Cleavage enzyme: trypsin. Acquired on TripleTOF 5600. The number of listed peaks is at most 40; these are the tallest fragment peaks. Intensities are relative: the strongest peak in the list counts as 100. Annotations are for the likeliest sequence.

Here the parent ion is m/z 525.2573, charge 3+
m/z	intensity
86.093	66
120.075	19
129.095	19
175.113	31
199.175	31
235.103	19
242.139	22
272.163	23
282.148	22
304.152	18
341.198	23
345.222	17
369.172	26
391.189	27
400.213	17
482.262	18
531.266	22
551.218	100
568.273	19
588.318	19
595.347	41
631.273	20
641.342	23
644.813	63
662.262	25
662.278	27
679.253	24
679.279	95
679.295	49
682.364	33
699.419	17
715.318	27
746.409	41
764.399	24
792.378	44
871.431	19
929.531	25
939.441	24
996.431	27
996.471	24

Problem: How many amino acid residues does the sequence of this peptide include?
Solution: Number of residues: 13.

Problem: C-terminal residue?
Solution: Arginine (R)

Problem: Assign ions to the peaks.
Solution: 391.189 (y3 +SER), 551.218 (y4 +C[Carbamidomethyl]), 679.279 (y5 +Q), 792.378 (y6 +I), 939.441 (y7 +F), 996.471 (y8 +G), 662.262 (y5-NH3), 764.399 (b7-H2O)

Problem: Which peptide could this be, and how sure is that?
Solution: LLTSYGFIQC[Carbamidomethyl]SER - 99%

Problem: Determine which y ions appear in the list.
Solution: y3, y4, y5, y6, y7 and y8.

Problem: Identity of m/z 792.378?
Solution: m/z: 792.378 | Ion: y6 | Description: the last 6 residues (IQCSER), charge 1+